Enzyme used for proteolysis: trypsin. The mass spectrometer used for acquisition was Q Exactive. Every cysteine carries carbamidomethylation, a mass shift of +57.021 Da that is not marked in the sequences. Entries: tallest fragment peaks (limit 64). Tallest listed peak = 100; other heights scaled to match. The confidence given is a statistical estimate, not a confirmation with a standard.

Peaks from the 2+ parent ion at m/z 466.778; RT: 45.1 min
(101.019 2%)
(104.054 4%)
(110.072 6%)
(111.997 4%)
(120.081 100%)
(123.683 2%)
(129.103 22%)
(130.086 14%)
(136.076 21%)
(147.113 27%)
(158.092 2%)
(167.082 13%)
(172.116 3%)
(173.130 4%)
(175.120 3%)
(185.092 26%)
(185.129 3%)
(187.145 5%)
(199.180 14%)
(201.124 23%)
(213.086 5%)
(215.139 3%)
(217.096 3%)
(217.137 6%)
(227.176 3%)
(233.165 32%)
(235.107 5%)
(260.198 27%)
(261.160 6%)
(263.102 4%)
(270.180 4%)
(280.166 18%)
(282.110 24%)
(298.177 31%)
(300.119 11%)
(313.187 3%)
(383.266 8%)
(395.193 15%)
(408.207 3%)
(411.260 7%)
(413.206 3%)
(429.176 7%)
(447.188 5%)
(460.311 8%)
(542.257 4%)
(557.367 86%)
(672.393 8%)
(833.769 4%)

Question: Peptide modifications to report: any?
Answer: No, there is none to report.

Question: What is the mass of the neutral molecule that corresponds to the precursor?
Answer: 931.541 Da, where the mass equals 2 times (m/z − 1.00728).

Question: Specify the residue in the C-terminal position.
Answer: K = lysine.

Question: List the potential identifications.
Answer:
1) IFDPSIIK, very high

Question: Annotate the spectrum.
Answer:
y1+: 147.113
y2+: 260.198
y4+: 460.311
y5+: 557.367
y6+: 672.393
b2+: 261.160
y1-H2O+: 129.103
y1-NH3+: 130.086
y5-H2O++: 270.180
b5-H2O+: 542.257
a2+: 233.165
internal PS-H2O: 167.082
internal SI-CO: 173.130
internal PS: 185.092
internal II-CO: 199.180
internal SI: 201.124
internal DP: 213.086
internal II: 227.176
internal FD-CO: 235.107
internal FD: 263.102
internal PSI-H2O: 280.166
internal DPS-H2O: 282.110
internal PSI: 298.177
internal DPS: 300.119
internal PSII: 411.260
internal DPSI: 413.206
internal FDPS: 447.188
F immonium: 120.081

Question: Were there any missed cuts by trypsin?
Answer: Zero.

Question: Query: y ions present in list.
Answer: y1, y2, y4, y5 and y6.

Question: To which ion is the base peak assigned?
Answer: The ion at m/z 120.081 is F immonium, corresponding to the immonium ion of phenylalanine.

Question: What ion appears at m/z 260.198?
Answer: m/z 260.198 is assigned as y2+, that is, the last 2 residues (IK), charge 1+.